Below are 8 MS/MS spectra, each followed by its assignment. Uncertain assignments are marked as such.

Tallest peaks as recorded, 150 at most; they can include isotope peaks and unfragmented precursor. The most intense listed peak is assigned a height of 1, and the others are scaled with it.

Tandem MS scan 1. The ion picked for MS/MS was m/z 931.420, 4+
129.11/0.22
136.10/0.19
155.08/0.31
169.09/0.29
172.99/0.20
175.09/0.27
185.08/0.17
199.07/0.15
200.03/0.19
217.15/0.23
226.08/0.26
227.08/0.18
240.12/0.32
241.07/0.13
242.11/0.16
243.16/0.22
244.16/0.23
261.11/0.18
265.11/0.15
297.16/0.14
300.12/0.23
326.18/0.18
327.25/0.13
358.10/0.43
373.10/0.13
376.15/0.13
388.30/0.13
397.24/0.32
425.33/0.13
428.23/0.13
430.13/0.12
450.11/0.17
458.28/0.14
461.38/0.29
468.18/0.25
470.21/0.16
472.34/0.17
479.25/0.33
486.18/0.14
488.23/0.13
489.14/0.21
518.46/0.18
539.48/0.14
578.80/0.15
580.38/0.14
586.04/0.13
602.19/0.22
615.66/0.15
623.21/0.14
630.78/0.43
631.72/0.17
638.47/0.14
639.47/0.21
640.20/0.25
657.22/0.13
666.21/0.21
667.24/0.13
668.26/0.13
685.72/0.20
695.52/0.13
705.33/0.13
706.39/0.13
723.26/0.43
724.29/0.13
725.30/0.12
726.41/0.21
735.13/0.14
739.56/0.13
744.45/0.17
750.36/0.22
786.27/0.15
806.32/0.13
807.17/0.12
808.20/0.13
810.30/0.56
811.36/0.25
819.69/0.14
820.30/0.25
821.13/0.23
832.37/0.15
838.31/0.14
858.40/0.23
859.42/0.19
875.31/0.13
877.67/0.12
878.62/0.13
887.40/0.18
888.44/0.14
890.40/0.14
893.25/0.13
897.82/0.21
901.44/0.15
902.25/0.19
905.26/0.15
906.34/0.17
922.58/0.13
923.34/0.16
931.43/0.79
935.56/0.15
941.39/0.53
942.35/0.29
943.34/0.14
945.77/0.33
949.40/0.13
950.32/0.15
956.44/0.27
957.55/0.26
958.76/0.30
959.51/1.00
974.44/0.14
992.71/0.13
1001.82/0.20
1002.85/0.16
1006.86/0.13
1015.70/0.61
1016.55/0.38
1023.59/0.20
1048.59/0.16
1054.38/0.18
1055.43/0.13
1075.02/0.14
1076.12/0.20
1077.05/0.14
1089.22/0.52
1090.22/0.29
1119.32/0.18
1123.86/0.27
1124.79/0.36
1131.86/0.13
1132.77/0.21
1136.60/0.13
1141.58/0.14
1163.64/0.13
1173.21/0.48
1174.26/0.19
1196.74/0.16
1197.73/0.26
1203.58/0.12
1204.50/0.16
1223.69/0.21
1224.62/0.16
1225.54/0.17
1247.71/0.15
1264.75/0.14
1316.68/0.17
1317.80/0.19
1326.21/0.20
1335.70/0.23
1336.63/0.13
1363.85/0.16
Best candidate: no peptide assigned

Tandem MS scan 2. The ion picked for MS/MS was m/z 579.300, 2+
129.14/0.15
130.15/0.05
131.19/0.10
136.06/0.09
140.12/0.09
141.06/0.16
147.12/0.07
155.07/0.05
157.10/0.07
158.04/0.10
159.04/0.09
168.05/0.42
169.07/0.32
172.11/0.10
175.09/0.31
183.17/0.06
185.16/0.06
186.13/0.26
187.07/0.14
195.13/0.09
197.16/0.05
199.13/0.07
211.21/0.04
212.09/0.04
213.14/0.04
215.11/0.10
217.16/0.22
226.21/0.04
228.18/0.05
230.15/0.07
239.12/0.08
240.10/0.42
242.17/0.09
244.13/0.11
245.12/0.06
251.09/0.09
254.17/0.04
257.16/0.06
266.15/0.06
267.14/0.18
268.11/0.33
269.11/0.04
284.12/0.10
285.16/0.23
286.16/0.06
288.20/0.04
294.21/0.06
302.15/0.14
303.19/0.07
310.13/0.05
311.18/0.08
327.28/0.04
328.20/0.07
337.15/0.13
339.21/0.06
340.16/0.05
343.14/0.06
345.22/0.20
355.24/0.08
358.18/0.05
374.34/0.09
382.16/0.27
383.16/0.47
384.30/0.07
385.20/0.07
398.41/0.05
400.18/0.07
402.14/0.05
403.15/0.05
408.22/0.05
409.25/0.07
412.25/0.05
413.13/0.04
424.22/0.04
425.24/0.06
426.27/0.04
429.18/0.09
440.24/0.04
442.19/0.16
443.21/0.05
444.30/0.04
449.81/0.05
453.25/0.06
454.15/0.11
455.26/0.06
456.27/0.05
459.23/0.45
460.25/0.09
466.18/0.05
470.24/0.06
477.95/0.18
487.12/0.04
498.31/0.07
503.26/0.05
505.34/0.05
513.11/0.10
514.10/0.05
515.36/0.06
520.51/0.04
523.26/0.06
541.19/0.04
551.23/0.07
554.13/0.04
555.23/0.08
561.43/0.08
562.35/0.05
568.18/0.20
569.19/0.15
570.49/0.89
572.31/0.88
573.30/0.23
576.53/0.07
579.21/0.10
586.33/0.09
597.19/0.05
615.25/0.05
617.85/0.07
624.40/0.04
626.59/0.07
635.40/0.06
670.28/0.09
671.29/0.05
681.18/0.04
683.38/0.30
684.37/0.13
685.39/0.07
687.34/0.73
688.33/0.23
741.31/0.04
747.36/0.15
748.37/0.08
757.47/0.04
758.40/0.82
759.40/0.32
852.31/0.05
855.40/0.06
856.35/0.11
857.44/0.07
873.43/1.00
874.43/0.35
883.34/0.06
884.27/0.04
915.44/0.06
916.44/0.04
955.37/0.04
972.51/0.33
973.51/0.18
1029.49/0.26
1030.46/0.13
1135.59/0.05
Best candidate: no reliable match

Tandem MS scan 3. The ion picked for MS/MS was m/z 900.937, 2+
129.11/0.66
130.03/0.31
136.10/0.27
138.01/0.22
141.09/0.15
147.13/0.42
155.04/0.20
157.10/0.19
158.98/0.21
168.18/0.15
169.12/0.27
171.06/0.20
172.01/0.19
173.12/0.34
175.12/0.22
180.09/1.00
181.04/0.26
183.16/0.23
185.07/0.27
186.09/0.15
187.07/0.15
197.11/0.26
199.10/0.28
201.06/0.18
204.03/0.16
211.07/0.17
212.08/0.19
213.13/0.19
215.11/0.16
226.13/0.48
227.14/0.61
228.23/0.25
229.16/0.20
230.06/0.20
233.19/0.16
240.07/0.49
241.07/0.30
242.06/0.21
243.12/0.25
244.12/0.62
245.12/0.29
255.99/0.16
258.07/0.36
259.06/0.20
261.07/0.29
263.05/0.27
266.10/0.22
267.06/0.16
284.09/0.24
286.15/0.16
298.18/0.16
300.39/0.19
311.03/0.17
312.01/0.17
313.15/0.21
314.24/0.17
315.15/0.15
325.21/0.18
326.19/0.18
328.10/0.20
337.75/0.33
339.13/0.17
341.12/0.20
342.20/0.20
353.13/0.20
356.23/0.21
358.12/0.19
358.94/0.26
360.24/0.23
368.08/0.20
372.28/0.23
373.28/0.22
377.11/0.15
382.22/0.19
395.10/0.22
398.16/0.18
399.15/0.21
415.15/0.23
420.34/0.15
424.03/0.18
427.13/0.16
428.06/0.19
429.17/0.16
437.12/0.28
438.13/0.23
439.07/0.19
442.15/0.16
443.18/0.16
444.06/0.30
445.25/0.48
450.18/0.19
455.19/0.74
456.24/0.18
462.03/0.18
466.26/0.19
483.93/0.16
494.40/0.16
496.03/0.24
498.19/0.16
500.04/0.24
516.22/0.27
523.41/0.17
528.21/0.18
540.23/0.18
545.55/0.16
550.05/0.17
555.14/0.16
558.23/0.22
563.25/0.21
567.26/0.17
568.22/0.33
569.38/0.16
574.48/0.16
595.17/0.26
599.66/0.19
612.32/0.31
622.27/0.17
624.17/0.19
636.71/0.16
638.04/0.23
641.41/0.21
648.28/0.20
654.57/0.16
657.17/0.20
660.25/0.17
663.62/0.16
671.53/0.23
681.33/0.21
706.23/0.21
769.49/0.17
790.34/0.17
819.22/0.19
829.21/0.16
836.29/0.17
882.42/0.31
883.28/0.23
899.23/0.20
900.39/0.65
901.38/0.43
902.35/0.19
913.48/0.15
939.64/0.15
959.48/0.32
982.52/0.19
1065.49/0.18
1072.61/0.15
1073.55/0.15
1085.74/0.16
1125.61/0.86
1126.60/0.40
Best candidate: LM[Oxidation]DNGEPELDIISNPK, probability 0.99
Ions assigned: y1 = 147.13, y2 = 244.12, y4 = 445.25, y5 = 558.23, y10 = 1125.61, b2 = 261.07, y1-18 = 129.11, y2-18 = 226.13, y2-17 = 227.14, b2-18 = 243.12, a2 = 233.19, a6 = 648.28, b3-18 or y3 = 358.12, y10+i = 1126.60

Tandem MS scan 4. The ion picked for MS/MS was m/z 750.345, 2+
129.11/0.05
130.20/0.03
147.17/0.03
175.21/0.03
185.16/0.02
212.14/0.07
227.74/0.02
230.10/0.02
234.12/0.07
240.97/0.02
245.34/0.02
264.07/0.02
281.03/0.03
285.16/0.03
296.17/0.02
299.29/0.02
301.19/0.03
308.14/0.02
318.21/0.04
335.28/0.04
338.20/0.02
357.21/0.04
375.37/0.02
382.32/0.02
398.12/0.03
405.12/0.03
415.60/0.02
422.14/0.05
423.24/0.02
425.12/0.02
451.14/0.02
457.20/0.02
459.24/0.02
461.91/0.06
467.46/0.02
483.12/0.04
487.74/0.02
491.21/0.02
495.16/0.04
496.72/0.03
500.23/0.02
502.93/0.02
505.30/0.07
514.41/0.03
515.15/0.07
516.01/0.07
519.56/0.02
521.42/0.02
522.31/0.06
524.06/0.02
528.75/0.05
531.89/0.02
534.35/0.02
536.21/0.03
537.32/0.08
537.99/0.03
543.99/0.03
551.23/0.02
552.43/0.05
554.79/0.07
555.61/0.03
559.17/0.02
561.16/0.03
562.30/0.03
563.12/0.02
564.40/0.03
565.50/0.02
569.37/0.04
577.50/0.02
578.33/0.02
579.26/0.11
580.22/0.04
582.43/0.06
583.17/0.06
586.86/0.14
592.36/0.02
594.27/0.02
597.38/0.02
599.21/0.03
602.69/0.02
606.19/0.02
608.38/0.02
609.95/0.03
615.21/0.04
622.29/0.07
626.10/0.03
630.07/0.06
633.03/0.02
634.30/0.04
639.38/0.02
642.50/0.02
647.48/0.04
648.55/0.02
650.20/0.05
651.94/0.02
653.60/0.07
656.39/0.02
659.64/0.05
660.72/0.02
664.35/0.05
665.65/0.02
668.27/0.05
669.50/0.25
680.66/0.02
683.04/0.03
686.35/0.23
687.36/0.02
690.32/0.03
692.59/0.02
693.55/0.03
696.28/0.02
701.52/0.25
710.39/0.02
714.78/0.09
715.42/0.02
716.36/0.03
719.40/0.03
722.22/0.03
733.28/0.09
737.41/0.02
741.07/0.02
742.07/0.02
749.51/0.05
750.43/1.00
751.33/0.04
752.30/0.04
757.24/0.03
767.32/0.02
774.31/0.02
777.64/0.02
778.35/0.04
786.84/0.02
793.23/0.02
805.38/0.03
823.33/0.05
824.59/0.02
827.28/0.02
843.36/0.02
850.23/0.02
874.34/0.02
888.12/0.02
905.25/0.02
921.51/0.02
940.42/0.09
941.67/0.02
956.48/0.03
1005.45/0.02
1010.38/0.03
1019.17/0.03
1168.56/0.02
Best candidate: ASAVS[Phospho]PEKAPM[Oxidation]TSK, probability 0.99
Ions assigned: y1 = 147.17, y2 = 234.12, y3 = 335.28, y5 = 579.26, y6 = 650.20, y7 = 778.35, y13^2 = 714.78, b3 = 230.10, b7 = 722.22, b8 = 850.23, b9 = 921.51, y1-18 = 129.11, y10-98^2 = 537.32, b3-18 = 212.14, b5-98 = 398.12, b6-98 = 495.16, b9-98 = 823.33, b12-98 = 1168.56, a4 = 301.19, precursor-98^2 = 701.52, y5+i = 580.22

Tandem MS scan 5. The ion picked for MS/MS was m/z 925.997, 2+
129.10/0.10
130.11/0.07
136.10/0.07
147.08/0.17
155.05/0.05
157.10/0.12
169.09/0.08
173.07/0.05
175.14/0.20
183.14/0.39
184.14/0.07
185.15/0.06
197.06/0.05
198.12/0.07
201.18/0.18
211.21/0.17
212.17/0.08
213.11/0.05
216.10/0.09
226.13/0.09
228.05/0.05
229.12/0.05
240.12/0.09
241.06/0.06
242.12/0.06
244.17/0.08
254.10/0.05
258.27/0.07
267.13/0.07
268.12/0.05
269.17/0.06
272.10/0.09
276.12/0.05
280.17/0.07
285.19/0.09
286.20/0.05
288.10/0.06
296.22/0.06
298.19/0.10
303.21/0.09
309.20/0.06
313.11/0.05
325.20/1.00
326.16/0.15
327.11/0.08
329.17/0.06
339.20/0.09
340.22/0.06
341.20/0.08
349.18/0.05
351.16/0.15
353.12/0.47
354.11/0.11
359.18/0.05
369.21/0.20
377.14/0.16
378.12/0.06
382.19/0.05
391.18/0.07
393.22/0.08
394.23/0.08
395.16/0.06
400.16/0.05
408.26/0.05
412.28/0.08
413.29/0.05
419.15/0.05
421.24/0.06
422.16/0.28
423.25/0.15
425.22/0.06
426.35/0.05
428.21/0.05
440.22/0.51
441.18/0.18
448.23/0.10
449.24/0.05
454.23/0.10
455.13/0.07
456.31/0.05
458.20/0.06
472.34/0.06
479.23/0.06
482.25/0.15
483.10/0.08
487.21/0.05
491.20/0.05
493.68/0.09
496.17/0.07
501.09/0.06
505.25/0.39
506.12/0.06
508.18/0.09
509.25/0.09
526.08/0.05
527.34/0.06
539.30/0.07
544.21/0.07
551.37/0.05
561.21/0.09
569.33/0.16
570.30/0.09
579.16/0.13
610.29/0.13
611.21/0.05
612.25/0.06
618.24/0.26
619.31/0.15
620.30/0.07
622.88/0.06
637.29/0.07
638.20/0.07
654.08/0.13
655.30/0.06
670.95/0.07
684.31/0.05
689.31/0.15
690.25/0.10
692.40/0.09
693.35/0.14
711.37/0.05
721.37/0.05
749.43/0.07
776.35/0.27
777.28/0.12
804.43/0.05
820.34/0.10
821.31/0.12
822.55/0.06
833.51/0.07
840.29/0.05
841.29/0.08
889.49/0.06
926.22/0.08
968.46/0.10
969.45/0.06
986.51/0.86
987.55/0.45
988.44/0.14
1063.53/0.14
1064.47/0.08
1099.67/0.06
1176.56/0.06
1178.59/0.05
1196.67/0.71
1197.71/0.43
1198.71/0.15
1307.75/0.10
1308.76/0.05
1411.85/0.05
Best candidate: [Gln->pyro-Glu]-QGAISSQPLPLSALGATEK, probability 0.99
Ions assigned: y1 = 147.08, y2 = 276.12, y3 = 377.14, y4 = 448.23, y5 = 505.25, y6 = 618.24, y7 = 689.31, y8 = 776.35, y9 = 889.49, y10 = 986.51, y10^2 = 493.68, y11 = 1099.67, y12 = 1196.67, b2 = 169.09, b3 = 240.12, b4 = 353.12, b5 = 440.22, b6 = 527.34, b7 = 655.30, y1-18 = 129.10, y3-18 = 359.18, y5-18 = 487.21, y10-18 = 968.46, y12-18 = 1178.59, b5-18 = 422.16, b6-18 = 509.25, b7-18 = 637.29, a4 = 325.20, b4+i = 354.11, b5+i = 441.18, y5+i = 506.12, y8+i = 777.28, y10+i = 987.55, y12+i = 1197.71

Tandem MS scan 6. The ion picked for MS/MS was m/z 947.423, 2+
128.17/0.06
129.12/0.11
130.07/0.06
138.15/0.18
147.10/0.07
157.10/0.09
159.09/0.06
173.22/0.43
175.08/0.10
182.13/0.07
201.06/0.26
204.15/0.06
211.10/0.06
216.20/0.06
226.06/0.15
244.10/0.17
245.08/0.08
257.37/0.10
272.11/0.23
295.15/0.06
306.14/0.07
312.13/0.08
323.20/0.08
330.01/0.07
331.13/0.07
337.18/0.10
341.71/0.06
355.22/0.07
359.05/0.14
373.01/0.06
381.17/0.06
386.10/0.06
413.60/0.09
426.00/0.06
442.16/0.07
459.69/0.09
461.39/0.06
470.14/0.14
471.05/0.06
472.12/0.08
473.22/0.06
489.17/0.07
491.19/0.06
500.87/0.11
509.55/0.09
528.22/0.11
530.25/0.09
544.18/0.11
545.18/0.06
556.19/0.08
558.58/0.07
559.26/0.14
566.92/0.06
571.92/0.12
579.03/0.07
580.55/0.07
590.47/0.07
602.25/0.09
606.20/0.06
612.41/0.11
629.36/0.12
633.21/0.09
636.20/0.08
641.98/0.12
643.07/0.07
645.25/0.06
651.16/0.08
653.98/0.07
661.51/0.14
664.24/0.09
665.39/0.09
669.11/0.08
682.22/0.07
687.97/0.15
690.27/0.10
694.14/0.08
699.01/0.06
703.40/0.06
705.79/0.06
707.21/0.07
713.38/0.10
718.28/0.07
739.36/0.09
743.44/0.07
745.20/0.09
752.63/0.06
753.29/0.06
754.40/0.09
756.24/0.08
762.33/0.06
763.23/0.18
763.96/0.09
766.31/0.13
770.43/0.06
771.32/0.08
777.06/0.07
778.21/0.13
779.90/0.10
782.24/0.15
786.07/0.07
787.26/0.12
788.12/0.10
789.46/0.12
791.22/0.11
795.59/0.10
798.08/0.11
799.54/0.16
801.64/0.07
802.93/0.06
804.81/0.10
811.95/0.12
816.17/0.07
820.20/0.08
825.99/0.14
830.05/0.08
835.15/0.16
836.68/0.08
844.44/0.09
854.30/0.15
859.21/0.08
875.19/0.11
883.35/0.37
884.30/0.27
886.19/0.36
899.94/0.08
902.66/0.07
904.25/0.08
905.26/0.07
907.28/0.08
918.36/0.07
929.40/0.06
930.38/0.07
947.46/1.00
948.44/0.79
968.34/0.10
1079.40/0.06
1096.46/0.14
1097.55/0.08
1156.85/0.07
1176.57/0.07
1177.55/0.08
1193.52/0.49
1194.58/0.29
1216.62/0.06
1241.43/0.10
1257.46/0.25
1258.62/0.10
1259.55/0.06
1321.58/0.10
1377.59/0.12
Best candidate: SLENEPQNM[Oxidation]M[Oxidation]ESLSPR, probability 0.99
Ions assigned: y1 = 175.08, y2 = 272.11, y3 = 359.05, y4 = 472.12, y5 = 559.26, y7 = 835.15, y9 = 1096.46, y11 = 1321.58, b2 = 201.06, b3 = 330.01, y9-17 = 1079.40, b3-18 = 312.13, b5-17 = 556.19, y9+i = 1097.55

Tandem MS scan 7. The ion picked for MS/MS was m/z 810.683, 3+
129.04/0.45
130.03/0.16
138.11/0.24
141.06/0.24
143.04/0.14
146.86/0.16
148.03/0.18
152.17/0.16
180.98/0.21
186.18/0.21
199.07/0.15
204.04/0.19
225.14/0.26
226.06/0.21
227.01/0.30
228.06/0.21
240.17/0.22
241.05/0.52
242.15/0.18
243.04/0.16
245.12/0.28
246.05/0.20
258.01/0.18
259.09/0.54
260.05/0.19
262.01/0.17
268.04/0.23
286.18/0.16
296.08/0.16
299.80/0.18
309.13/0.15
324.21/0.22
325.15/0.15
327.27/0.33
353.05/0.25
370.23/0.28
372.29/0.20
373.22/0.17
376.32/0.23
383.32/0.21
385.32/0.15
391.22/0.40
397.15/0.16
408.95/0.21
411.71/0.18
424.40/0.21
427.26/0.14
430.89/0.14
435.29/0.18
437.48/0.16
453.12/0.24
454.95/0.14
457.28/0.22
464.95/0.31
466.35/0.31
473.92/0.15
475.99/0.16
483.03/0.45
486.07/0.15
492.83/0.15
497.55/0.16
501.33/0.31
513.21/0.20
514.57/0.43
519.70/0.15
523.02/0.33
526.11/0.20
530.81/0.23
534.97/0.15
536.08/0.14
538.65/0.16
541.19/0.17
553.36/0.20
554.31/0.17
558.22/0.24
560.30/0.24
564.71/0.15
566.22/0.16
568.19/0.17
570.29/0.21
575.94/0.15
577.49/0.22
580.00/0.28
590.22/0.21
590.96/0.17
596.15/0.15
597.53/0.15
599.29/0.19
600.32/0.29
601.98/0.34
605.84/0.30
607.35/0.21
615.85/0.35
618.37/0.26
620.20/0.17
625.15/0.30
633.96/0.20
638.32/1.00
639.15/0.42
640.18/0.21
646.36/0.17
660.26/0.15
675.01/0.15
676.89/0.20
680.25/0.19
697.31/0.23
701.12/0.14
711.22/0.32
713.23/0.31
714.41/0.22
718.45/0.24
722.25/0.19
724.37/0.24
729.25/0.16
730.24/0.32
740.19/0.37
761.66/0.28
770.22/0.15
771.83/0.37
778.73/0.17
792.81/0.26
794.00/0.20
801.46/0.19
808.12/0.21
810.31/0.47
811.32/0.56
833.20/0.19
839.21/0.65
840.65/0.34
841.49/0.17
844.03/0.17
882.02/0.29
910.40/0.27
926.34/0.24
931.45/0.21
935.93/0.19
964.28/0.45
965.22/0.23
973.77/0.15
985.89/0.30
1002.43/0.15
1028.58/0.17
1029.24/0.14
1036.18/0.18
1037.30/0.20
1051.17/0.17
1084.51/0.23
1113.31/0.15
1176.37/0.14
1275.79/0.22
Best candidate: SHVEDGDVAGS[Phospho]PAVPPAEQDPM[Oxidation]K picked at isotope +1, probability 0.99
Ions assigned: y3 = 391.22, y8^2 = 466.35, y9 = 1028.58, b2 = 225.14, b3 = 324.21, b4 = 453.12, b5 = 568.19, b6 = 625.15, b7 = 740.19, b8 = 839.21, b9 = 910.40, y1-18 = 129.04, a3 = 296.08, y8 or y18^2 = 931.45

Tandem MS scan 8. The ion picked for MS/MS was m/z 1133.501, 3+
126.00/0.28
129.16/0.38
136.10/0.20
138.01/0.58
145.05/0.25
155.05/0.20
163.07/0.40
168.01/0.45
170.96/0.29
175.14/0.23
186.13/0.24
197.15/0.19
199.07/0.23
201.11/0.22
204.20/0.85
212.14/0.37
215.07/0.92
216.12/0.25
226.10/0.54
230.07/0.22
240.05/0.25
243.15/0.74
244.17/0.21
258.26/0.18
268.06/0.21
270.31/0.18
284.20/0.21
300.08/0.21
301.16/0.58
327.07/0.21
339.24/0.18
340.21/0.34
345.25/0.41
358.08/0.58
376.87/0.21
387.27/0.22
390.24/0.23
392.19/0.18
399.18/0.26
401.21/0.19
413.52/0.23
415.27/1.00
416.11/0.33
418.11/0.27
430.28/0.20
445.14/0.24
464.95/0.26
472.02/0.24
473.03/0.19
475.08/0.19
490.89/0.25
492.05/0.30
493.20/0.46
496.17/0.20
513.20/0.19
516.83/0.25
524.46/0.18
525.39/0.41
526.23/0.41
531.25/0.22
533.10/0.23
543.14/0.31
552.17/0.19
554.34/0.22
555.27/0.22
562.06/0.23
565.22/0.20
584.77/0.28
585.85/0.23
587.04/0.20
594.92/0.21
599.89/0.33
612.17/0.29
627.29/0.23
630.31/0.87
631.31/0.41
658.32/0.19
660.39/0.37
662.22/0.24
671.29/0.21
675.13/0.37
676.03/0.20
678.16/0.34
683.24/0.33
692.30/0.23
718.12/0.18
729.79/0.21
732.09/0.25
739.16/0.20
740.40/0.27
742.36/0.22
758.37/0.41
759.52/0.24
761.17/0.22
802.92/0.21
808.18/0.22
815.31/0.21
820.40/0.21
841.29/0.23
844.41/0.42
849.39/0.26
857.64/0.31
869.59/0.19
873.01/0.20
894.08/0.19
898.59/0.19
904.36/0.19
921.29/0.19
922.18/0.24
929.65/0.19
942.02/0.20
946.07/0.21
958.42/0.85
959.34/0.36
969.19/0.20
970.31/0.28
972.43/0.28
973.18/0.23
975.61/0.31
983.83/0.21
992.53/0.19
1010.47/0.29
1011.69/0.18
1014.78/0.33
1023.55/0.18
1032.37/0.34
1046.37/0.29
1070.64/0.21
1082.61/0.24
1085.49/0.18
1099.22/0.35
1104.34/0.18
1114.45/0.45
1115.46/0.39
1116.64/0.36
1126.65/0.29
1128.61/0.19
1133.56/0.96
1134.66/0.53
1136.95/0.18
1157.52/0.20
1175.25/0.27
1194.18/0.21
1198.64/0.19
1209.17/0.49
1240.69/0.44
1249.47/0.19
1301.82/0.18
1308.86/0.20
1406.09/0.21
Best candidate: unknown

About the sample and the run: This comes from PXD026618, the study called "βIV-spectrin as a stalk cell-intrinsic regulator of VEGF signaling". The sample was taken from Mus musculus. Spectra were acquired on Orbitrap Fusion Lumos. Fragment m/z values are accurate only to about 0.5.